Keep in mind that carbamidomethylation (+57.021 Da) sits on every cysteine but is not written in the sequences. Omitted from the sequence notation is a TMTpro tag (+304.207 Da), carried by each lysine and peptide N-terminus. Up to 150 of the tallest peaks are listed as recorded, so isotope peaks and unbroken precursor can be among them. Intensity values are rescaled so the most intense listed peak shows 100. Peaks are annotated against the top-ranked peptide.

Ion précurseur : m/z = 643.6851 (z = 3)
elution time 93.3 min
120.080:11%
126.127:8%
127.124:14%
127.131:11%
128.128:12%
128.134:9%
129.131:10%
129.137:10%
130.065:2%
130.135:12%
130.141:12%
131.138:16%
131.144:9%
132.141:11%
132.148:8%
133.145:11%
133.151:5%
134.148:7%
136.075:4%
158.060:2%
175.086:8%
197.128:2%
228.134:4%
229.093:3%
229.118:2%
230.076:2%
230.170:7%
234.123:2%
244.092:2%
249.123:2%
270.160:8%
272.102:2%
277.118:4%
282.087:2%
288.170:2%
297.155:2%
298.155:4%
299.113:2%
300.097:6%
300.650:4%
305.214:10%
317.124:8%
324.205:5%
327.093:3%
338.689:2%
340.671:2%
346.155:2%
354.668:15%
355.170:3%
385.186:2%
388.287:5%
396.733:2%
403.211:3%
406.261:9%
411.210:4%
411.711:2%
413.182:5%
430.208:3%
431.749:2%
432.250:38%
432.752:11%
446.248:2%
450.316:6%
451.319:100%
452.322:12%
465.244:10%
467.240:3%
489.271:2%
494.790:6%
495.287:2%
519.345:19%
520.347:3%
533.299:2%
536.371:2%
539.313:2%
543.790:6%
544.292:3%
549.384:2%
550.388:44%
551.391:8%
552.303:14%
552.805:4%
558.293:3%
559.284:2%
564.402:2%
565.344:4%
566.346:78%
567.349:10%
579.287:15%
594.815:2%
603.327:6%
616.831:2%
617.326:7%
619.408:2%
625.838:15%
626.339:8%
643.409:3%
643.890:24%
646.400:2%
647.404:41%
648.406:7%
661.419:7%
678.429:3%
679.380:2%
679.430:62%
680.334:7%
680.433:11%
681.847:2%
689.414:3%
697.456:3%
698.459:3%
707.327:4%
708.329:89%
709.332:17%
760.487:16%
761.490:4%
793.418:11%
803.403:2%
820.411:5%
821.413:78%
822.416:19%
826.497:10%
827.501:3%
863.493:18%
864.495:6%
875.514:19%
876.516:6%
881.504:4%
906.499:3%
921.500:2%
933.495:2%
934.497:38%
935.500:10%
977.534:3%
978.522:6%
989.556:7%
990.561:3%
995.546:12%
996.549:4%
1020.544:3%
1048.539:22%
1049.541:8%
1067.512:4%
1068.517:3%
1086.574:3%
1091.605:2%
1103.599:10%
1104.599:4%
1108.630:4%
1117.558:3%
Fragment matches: tag reporter 126.127 | tag reporter 127.124 | tag reporter 127.131 | tag reporter 128.128 | tag reporter 128.134 | tag reporter 129.131 | tag reporter 129.137 | tag reporter 130.135 | tag reporter 130.141 | tag reporter 131.138 | tag reporter 131.144 | tag reporter 132.141 | tag reporter 132.148 | tag reporter 133.145 | tag reporter 133.151 | tag reporter 134.148 | internal IN 228.134 | internal LD 229.118 | internal NE 244.092 | cleaved tag 305.214 | internal NW[Oxidation] 317.124 | internal INW[Oxidation] 430.208 | y4-H2O++ 432.250 | y4-H2O++ M+1 432.752 | y1 451.319 | y1 M+1 452.322 | b1 465.244 | y5-H2O++ 489.271 | y2 566.346 | y2 M+1 567.349 | b2 579.287 | y3-H2O 661.419 | y3 679.430 | a3 680.334 | y3 M+1 680.433 | b3 708.329 | b3 M+1 709.332 | a4 793.418 | b4-H2O 803.403 | b4 821.413 | b4 M+1 822.416 | y4-H2O 863.493 | y4-H2O M+1 864.495 | y4 881.504 | a5 906.499 | b5 934.497 | b5 M+1 935.500 | y5-H2O 977.534 | y5-NH3 978.522 | y5 995.546 | y5 M+1 996.549 | a6 1020.544 | b6 1048.539 | b6 M+1 1049.541 | y6-NH3 1091.605 | y6 1108.630
Sequence: CNEIINW[Oxidation]LDK
Certainty: 90%
Close rivals: none
Modified residues: oxidation on W7; Intensity explained: 63%; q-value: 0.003; From protein: Heat shock cognate 71 kDa protein (HSPA8, P11142); Taxon: Homo sapiens; Order not fixed by the main ion series: none

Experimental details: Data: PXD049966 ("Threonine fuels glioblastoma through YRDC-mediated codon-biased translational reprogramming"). Derived from Homo sapiens. The study asks how threonine and the tRNA t6A-modifying enzyme YRDC support elevated translation in glioblastoma stem cells. Proteomes of patient-derived glioblastoma stem cells grown in control or threonine-altered medium were compared using multiplexed TMTpro labelling. Sample details: strain: GSC456; material: glioblastoma stem cells; health: glioblastoma; fraction: 04. Protease used: trypsin. MS2 spectra: HCD, acquired on Orbitrap Fusion Lumos.